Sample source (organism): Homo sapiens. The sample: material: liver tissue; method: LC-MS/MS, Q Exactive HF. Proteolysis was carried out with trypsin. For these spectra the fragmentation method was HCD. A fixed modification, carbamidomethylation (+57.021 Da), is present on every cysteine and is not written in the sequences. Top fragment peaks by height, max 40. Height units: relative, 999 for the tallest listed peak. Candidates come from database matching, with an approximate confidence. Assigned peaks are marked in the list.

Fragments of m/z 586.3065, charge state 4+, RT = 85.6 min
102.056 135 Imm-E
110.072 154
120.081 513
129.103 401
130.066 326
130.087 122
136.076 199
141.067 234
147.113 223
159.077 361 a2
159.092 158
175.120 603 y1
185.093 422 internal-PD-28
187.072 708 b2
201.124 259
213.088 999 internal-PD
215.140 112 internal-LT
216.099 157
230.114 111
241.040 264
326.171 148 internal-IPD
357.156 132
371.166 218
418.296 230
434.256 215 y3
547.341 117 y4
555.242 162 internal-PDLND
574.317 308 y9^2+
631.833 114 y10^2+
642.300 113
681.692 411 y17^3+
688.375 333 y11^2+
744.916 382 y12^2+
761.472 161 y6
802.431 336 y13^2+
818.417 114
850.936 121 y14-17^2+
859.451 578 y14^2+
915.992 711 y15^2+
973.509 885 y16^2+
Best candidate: GEIPDLNDILDRDDLTIMKR
Estimated confidence: 0.99
Calculated mass: 2341.1948 Da
Precursor mass error: +0.9 ppm
Cleavages seen: 14 of 19
Residues the ladder does not order: G1-E2, R12-D14, L15-T16, M18-K19